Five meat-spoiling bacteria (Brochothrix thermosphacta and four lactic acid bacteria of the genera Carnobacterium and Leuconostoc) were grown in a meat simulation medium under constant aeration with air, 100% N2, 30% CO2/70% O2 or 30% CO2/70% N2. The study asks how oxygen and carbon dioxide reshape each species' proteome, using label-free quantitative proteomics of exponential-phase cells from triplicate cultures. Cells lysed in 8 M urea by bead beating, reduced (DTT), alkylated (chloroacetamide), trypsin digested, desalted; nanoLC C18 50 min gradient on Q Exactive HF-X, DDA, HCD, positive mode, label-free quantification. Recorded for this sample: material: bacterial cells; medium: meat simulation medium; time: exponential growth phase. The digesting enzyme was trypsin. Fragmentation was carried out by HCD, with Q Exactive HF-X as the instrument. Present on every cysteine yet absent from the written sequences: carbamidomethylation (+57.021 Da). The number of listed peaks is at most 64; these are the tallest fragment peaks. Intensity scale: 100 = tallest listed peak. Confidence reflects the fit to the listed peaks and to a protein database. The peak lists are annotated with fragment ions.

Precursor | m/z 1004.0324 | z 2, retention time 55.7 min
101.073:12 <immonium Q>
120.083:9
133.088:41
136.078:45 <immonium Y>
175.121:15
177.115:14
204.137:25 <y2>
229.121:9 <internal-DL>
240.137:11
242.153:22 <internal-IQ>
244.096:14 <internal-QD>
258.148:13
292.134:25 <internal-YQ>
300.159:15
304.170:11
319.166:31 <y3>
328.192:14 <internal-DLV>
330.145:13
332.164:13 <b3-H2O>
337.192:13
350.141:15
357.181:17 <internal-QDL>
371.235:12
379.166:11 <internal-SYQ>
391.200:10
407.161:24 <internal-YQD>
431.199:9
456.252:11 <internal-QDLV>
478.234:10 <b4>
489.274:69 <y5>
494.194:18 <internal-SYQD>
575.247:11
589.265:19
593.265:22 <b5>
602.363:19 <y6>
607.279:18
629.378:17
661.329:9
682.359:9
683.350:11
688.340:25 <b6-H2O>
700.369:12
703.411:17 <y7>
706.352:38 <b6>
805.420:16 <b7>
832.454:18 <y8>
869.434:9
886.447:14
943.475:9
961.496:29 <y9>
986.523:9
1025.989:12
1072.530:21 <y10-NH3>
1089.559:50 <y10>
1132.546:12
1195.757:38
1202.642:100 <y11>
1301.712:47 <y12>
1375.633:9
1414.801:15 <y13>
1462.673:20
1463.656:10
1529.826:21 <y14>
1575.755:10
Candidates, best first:
#1 VSYQDLVIQEETIGLDGK | confident, 99%
Theoretical neutral mass: 2006.0208 Da | Precursor mass error: +14.7 ppm | Share of listed intensity explained: 64% | Bonds covered: 12 of 17